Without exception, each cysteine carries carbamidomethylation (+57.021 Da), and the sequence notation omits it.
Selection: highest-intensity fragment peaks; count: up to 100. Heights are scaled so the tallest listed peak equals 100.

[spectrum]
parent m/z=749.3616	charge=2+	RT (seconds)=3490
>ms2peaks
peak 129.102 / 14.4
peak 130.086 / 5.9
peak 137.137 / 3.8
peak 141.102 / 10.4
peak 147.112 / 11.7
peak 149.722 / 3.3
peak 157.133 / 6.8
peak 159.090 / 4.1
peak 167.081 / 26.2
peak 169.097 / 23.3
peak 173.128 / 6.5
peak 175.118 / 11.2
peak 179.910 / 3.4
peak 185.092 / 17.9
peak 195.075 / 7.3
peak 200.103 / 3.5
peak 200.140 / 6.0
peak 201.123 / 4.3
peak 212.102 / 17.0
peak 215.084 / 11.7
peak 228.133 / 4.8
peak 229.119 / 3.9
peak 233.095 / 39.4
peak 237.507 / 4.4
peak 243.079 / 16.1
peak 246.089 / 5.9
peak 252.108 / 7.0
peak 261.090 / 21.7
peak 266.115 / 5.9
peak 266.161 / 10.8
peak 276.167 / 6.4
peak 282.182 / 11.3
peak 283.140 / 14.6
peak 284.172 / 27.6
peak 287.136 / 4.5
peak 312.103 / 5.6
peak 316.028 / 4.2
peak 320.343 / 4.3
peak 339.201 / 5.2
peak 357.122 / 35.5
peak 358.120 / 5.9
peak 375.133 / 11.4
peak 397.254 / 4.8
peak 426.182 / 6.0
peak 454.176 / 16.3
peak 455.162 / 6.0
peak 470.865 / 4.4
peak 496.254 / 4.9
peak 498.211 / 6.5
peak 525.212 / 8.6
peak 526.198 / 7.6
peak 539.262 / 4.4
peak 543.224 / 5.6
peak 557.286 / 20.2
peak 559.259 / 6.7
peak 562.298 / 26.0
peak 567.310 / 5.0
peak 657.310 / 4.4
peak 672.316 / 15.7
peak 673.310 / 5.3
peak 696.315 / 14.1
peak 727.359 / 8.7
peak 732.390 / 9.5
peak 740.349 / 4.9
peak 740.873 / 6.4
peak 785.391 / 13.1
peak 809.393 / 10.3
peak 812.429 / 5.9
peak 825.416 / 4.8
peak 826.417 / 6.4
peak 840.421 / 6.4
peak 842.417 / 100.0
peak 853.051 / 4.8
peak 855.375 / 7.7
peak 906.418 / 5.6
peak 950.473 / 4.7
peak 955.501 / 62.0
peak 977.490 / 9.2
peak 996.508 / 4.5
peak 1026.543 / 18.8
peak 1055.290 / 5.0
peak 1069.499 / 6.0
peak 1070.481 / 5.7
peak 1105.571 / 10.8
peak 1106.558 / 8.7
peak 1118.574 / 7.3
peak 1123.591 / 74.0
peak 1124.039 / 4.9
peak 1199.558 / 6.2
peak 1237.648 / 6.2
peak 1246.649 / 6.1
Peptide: EMNPALGIDCLHK
Reliability: confident
Could also be: none found
Formula: C63H104N18O20S2
Calculated monoisotopic mass: 1496.7116 Da
Error: -2.0 ppm
Organism: Homo sapiens
Order not shown by the fragments: E1-M2
Identified fragments: y1 at 147.11; y2 at 284.17; y3 at 397.25; y4 at 557.29; y5 at 672.32; y6 at 785.39; y7 at 842.42; y8 at 955.50; y9 at 1026.54; y10 at 1123.59; y10²⁺ at 562.30; y11 at 1237.65; b2 at 261.09; b3 at 375.13; b5 at 543.22; b8 at 826.42; y1-H2O at 129.10; y1-NH3 at 130.09; y2-H2O at 266.16; y10-H2O at 1105.57; y10-NH3 at 1106.56; b2-H2O at 243.08; b3-H2O at 357.12; b4-H2O at 454.18; b4-NH3 at 455.16; b5-H2O at 525.21; b5-NH3 at 526.20; b8-NH3 at 809.39; a2 at 233.10; prec-H2O²⁺ at 740.35; int. PA-CO at 141.10; int. PA at 169.10; int. ID-CO at 201.12; int. NP at 212.10; int. ID at 229.12; int. MN at 246.09; int. PAL at 282.18; int. NPA at 283.14; int. PALG at 339.20; int. PALGID at 567.31

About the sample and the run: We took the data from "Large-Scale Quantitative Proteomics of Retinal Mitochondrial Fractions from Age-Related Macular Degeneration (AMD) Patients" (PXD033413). Source organism: Homo sapiens. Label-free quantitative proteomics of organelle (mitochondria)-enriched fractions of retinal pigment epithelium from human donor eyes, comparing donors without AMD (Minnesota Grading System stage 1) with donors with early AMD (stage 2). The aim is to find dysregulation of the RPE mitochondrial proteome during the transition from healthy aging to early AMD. Sample details: material: retinal pigment epithelium, organelle-enriched fraction; clinical group: early AMD (Minnesota Grading System stage 2). The digestion used trypsin. Which instrument? Orbitrap Fusion Lumos.